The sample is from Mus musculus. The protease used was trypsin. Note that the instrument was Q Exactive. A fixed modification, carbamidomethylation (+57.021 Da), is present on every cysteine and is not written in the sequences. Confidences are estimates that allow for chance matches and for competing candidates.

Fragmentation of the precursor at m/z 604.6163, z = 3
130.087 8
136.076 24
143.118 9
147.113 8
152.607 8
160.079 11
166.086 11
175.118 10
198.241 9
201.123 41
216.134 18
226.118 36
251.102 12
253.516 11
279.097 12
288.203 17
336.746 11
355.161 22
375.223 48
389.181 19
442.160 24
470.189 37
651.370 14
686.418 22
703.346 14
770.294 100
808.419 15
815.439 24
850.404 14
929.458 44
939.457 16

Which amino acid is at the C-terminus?
Lysine, symbol K.

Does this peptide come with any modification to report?
Modifications to report: none.

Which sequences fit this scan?
PQEDGGADIDYYIVEK
Chance of being right: 0.99
Could also be: n/a

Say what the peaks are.
y1-NH3 130.09
immonium Y 136.08
y1 147.11
b2 226.12
internal DY-CO 251.10
internal DY 279.10
b3 355.16
y3 375.22
internal DYY 442.16
b4 470.19
y5 651.37
b8 770.29
y7 929.46